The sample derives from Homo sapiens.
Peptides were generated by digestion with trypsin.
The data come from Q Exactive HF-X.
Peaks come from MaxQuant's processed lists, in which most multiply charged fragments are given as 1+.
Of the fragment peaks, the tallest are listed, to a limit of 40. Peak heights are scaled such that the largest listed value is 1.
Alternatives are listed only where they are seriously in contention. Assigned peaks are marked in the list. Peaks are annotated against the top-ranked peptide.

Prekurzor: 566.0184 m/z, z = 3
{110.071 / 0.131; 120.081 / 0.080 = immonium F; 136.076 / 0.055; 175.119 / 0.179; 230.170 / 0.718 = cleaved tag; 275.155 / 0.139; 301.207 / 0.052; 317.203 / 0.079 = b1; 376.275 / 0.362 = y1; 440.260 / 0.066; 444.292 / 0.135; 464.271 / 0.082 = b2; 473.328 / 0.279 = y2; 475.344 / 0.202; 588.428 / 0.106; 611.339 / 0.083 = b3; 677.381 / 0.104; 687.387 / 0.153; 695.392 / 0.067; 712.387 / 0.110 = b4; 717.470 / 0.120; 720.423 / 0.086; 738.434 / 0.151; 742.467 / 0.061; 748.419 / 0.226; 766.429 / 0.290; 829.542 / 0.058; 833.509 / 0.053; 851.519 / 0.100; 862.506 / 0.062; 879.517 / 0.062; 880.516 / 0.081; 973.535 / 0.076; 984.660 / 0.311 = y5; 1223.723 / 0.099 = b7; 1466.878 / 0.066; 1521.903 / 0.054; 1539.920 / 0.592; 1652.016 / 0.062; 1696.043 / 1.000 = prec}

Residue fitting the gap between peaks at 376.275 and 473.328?
Observed 97.053, residue mass 97.053, matched to proline (P).

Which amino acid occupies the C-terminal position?
Lysine, i.e. K.

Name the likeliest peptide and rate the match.
(+229.16)-SFFTPGK(+229.16)PK(+229.16)
Reliability: almost certain, 99%
Also possible: -

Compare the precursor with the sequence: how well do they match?
The error is +0.3 ppm, given a calculated m/z of 566.0182.